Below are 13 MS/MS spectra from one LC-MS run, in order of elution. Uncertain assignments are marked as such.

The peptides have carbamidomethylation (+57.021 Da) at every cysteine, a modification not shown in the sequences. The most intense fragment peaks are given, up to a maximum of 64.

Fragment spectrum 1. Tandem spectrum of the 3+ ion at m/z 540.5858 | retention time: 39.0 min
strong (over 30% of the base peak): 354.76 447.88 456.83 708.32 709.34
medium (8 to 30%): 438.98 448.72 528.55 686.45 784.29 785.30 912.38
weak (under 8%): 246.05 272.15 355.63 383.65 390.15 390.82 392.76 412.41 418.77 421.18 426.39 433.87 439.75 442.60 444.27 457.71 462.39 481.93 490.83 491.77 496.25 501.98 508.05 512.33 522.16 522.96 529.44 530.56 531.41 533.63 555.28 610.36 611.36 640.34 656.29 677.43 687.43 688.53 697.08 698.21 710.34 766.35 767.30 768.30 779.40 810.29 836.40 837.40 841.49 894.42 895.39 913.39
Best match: KPGNNEGSGAPS[+79.9663]PLSK
Confidence: 0.90
Lower-ranked matches: KPGNNEGSGAPSPLS[+79.9663]K (0.05)
Labelled peaks, taking the likeliest candidate:
- 444.27: y4
- 708.32: y6
- 354.76: y6^2
- 779.40: y7
- 836.40: y8
- 418.77: y8^2
- 490.83: y10^2
- 555.28: y11^2
- 640.34: b6
- 784.29: b8
- 841.49: b9
- 421.18: b9^2
- 912.38: b10
- 456.83: b10^2
- 610.36: y6-H3PO4
- 766.35: b8-H2O
- 894.42: b10-H2O
- 447.88: b10-H2O^2
- 709.34: y6 iso1
- 785.30: b8 iso1
- 837.40: y8 iso1
- 913.39: b10 iso1

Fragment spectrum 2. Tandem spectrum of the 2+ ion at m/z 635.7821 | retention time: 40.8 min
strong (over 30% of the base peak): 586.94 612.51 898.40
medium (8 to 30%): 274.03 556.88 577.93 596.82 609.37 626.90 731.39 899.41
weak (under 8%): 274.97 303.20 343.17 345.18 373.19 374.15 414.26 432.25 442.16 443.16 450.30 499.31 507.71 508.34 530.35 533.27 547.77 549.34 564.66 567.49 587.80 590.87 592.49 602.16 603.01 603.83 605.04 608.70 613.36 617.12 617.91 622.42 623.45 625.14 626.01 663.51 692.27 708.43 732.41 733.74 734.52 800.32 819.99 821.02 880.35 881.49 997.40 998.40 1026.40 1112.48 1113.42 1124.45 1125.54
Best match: SADVS[+79.9663]PTTEGVK
Confidence: 0.99
Lower-ranked matches: -
Labelled peaks:
- 303.20: y3
- 432.25: y4
- 533.27: y5
- 731.39: y7
- 898.40: y8
- 499.31: y9^2
- 1112.48: y10
- 556.88: y10^2
- 274.03: b3
- 373.19: b4
- 1124.45: b11
- 800.32: y8-H3PO4
- 880.35: y8-H2O
- 507.71: y10-H3PO4^2
- 442.16: b5-H3PO4
- 1026.40: b11-H3PO4
- 345.18: a4
- 586.94: precursor-H3PO4^2
- 626.90: precursor-H2O^2
- 374.15: b4 iso1
- 443.16: b5-H3PO4 iso1
- 732.41: y7 iso1
- 881.49: y8-H2O iso1
- 1113.42: y10 iso1
- 1125.54: b11 iso1

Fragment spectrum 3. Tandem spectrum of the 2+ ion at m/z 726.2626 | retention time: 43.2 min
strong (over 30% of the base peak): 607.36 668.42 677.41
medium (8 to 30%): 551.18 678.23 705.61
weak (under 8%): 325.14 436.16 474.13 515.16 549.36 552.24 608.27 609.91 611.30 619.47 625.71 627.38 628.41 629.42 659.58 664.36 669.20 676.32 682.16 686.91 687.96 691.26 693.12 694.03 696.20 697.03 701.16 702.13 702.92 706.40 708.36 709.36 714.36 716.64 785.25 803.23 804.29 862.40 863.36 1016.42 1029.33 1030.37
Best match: S[+79.9663]APSS[+79.9663]PTLDCEK
Confidence: 0.95
Lower-ranked matches: -
Labelled peaks:
- 436.16: y3
- 551.18: y4
- 862.40: y7
- 1029.33: y8
- 607.36: y10^2
- 325.14: b4-H3PO4
- 803.23: b8-H3PO4
- 677.41: precursor-H3PO4^2
- 552.24: y4 iso1
- 804.29: b8-H3PO4 iso1
- 863.36: y7 iso1
- 1030.37: y8 iso1

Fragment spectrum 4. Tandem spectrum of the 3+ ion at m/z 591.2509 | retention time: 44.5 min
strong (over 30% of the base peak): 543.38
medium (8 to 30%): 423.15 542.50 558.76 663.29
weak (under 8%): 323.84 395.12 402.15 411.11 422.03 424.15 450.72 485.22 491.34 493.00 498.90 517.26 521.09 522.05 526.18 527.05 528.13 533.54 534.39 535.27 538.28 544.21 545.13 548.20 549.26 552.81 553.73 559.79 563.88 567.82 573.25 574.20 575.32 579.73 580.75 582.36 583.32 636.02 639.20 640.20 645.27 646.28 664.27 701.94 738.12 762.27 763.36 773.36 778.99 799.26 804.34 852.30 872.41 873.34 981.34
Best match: SCS[+79.9663]PPPPPPEPTSEGR
Confidence: 0.70
Lower-ranked matches: S[+79.9663]CSPPPPPPEPTSEGR (0.20)
Labelled peaks, taking the likeliest candidate:
- 646.28: y6
- 323.84: y6^2
- 872.41: y8
- 582.36: y11^2
- 558.76: precursor-H3PO4^3
- 873.34: y8 iso1

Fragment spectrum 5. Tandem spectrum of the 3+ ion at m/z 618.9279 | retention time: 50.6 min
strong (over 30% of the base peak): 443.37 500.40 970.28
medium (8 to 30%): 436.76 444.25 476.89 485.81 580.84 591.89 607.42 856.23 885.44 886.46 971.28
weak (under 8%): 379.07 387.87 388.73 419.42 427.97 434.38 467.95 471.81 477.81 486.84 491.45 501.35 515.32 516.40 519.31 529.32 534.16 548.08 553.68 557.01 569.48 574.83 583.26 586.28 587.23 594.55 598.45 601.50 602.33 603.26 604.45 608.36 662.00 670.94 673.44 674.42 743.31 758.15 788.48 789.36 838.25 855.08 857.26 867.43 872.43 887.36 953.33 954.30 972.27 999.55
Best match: S[+79.9663]HSS[+79.9663]PSLNPDASPVTAK
Confidence: 0.45
Lower-ranked matches: SHS[+79.9663]S[+79.9663]PSLNPDASPVTAK (0.25); S[+79.9663]HS[+79.9663]SPSLNPDASPVTAK (0.15); SHSS[+79.9663]PS[+79.9663]LNPDASPVTAK (0.05)
Labelled peaks, taking the likeliest candidate:
- 515.32: y5
- 602.33: y6
- 673.44: y7
- 788.48: y8
- 885.44: y9
- 443.37: y9^2
- 500.40: y10^2
- 856.23: b7
- 970.28: b8
- 485.81: b8^2
- 534.16: b9^2
- 867.43: y9-H2O
- 838.25: b7-H2O
- 436.76: b8-H3PO4^2
- 476.89: b8-H2O^2
- 516.40: y5 iso1
- 674.42: y7 iso1
- 789.36: y8 iso1
- 857.26: b7 iso1
- 886.46: y9 iso1
- 971.28: b8 iso1

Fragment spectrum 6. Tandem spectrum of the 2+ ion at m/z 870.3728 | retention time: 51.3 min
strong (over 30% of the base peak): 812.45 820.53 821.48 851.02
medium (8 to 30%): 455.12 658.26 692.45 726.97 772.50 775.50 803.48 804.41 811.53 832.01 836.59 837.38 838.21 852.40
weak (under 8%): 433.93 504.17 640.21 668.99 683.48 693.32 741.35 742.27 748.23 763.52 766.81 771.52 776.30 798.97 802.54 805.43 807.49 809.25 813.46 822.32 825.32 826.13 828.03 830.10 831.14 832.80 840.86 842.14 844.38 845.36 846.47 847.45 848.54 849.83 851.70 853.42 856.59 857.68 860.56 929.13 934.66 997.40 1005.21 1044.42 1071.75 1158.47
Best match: S[+79.9663]RTASLTSAAS[+79.9663]IDGSR
Confidence: 0.20
Lower-ranked matches: S[+79.9663]RTASLTSAASIDGS[+79.9663]R (0.15); S[+79.9663]RTASLTS[+79.9663]AASIDGSR (0.10); SRTAS[+79.9663]LTSAAS[+79.9663]IDGSR (0.10)
Labelled peaks, taking the likeliest candidate:
- 1044.42: y10
- 658.26: y13^2
- 845.36: y9-H3PO4
- 821.48: precursor-H3PO4^2

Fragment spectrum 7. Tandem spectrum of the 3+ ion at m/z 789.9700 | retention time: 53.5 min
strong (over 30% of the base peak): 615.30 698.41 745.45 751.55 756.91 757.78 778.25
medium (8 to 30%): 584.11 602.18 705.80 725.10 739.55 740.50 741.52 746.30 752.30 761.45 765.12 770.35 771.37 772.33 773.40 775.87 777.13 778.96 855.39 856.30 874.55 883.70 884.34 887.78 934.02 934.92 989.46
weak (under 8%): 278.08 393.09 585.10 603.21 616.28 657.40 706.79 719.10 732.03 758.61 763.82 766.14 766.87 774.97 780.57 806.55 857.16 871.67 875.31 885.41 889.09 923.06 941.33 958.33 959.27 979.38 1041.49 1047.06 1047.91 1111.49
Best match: EENQTGPTTT[+79.9663]PS[+79.9663]DTQDLDMK
Confidence: 0.55
Lower-ranked matches: EENQTGPTTT[+79.9663]PSDT[+79.9663]QDLDMK (0.30)
Labelled peaks, taking the likeliest candidate:
- 278.08: y2
- 393.09: y3
- 615.30: y10^2
- 705.80: y11^2
- 855.39: y14^2
- 883.70: y15^2
- 602.18: b5
- 958.33: b9
- 874.55: b15^2
- 989.46: y17-H2O^2
- 584.11: b5-H2O
- 941.33: b9-NH3
- 1041.49: b10-H3PO4
- 761.45: b14-H3PO4^2
- 979.38: b17-H2O^2
- 757.78: precursor-H3PO4^3
- 585.10: b5-H2O iso1

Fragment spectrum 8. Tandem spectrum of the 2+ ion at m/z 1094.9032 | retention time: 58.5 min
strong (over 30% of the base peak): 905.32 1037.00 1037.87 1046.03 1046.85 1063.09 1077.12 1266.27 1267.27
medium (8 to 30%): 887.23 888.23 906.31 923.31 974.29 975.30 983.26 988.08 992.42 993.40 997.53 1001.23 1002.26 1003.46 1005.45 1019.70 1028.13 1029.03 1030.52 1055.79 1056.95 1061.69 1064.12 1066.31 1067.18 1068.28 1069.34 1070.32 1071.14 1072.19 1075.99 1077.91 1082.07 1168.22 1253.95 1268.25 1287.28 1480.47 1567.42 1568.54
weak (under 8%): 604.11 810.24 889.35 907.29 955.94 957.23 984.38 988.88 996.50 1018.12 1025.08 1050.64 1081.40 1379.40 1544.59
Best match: DYNASASTIS[+79.9663]PPSS[+79.9663]MEEDK
Confidence: 0.35
Lower-ranked matches: DYNASASTISPPS[+79.9663]S[+79.9663]MEEDK (0.35); DYNASASTIS[+79.9663]PPS[+79.9663]SMEEDK (0.25)
Labelled peaks, taking the likeliest candidate:
- 905.32: y7
- 1002.26: y8
- 1266.27: y10
- 1379.40: y11
- 1480.47: y12
- 1567.42: y13
- 955.94: y17^2
- 810.24: b8
- 923.31: b9
- 887.23: y7-H2O
- 1001.23: y9-H3PO4
- 1081.40: y9-H2O
- 1168.22: y10-H3PO4
- 604.11: b6-H2O
- 992.42: b10-H3PO4
- 1046.03: precursor-H3PO4^2
- 993.40: b10-H3PO4 iso1
- 1267.27: y10 iso1
- 1568.54: y13 iso1

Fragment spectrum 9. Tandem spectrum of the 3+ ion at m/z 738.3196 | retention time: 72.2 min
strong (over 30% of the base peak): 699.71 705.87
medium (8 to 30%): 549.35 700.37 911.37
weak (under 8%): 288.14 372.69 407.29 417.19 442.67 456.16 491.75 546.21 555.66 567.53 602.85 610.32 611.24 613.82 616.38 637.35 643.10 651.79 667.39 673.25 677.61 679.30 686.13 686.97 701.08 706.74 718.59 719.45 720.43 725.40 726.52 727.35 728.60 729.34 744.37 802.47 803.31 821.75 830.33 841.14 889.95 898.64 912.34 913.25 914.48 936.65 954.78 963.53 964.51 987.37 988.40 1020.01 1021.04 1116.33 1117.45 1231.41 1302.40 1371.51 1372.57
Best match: TPPSNLS[+79.9663]PIEDAS[+79.9663]PTEELR
Confidence: 0.90
Lower-ranked matches: T[+79.9663]PPSNLSPIEDAS[+79.9663]PTEELR (0.05)
Labelled peaks, taking the likeliest candidate:
- 417.19: y3
- 372.69: y6^2
- 911.37: y7
- 456.16: y7^2
- 491.75: y8^2
- 549.35: y9^2
- 613.82: y10^2
- 802.47: y13^2
- 610.32: b6
- 987.37: b9
- 1116.33: b10
- 616.38: b11^2
- 651.79: b12^2
- 963.53: b17^2
- 1020.01: b18^2
- 407.29: y7-H3PO4^2
- 679.30: b7-H3PO4
- 602.85: b12-H3PO4^2
- 1371.51: b13-H3PO4
- 686.13: b13-H3PO4^2
- 705.87: precursor-H3PO4^3
- 611.24: b6 iso1
- 912.34: y7 iso1
- 988.40: b9 iso1
- 1117.45: b10 iso1
- 1372.57: b13-H3PO4 iso1

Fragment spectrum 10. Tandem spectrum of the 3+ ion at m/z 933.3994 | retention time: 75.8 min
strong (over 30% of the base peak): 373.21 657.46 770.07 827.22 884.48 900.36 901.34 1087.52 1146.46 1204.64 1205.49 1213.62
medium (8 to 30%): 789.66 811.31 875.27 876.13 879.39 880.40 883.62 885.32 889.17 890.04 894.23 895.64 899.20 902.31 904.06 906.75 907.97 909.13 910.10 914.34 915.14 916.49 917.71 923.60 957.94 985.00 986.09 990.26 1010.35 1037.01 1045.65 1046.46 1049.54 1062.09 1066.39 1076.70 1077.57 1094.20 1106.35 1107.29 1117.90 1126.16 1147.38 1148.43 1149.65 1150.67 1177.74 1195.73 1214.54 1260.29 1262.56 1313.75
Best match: [-17.0265]-QSS[+79.9663]MDSEGNFNPQPVDTSNITIPEK
Confidence: 0.35
Lower-ranked matches: [-17.0265]-QS[+79.9663]SMDSEGNFNPQPVDTSNITIPEK (0.35); [-17.0265]-QSSMDS[+79.9663]EGNFNPQPVDTSNITIPEK (0.15)
Labelled peaks, taking the likeliest candidate:
- 373.21: y3
- 1313.75: y12
- 657.46: y12^2
- 770.07: y14^2
- 827.22: y15^2
- 957.94: y17^2
- 986.09: y18^2
- 1094.20: y20^2
- 1146.46: b10
- 1260.29: b11
- 899.20: b16^2
- 1106.35: b20^2
- 1213.62: b22^2
- 884.48: y8-NH3
- 1204.64: b22-H2O^2
- 900.36: y16^2 or b17-H3PO4^2
- 1147.38: b10 iso1

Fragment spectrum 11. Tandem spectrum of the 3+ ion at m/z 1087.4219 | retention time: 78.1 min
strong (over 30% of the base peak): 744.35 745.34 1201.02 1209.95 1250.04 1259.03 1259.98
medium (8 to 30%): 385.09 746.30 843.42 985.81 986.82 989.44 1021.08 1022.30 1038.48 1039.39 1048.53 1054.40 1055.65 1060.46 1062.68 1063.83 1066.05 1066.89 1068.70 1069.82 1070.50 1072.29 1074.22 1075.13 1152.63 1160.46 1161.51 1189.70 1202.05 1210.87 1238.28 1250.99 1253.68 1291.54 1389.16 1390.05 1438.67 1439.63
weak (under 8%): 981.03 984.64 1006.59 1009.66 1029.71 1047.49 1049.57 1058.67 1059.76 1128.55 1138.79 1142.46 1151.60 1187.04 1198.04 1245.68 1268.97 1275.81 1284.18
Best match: ADEAT[+79.9663]AGGSRS[+79.9663]EDEDEDDEDYVPYVPLR
Confidence: 0.35
Lower-ranked matches: ADEAT[+79.9663]AGGS[+79.9663]RSEDEDEDDEDYVPYVPLR (0.30); ADEATAGGS[+79.9663]RS[+79.9663]EDEDEDDEDYVPYVPLR (0.20)
Labelled peaks, taking the likeliest candidate:
- 385.09: y3
- 744.35: y6
- 843.42: y7
- 1006.59: y8
- 1070.50: b19^2
- 1259.03: b22^2
- 1389.16: b24^2
- 1245.68: y20-H2O^2
- 1160.46: b21-H3PO4^2
- 1250.04: b22-H2O^2
- 745.34: y6 iso1

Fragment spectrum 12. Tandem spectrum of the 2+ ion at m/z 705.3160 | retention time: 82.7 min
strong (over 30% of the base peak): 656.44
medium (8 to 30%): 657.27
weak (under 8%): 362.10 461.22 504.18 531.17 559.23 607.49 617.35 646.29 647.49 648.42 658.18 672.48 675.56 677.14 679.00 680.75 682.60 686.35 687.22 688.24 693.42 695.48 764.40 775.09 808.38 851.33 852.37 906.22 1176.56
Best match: YS[+79.9663]EVSFLELDK
Confidence: 0.98
Lower-ranked matches: -
Labelled peaks:
- 504.18: y4
- 764.40: y6
- 851.33: y7
- 362.10: b3-H3PO4
- 461.22: b4-H3PO4
- 808.38: b7-H3PO4
- 656.44: precursor-H3PO4^2
- 852.37: y7 iso1

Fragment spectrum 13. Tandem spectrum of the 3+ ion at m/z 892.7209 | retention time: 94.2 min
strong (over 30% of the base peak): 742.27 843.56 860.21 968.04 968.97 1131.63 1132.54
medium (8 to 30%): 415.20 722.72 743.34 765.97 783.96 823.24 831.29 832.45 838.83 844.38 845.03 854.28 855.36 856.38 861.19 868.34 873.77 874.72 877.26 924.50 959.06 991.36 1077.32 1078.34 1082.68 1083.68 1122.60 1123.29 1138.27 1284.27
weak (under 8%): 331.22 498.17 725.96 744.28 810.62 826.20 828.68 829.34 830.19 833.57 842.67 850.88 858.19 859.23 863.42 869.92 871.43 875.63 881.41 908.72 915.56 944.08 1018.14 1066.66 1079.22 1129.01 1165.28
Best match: DLWPMVSPEDTQSLSFSEES[+79.9663]PSK
Confidence: 0.75
Lower-ranked matches: DLWPMVSPEDTQSLSFS[+79.9663]EESPSK (0.10)
Labelled peaks, taking the likeliest candidate:
- 331.22: y3
- 498.17: y4
- 1077.32: y9
- 924.50: y16^2
- 968.04: y17^2
- 1131.63: y20^2
- 415.20: b3
- 742.27: b6
- 829.34: b7
- 826.20: y7-NH3
- 959.06: y17-H2O^2
- 1122.60: y20-H2O^2
- 843.56: b15^2 or y7
- 1082.68: y20-H3PO4^2 or y19^2
- 860.21: precursor-H3PO4^3
- 1078.34: y9 iso1

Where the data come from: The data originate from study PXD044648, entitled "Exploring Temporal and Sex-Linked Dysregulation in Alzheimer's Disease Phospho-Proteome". The sample analysed here came from Mus musculus. Conditions of this sample: material: hippocampus; time: 9 months of age; extract: TiO2-enriched phosphopeptides. Cleaved with trypsin. Measured on LTQ Orbitrap Elite (CID). Fragment tolerance: 0.5 m/z.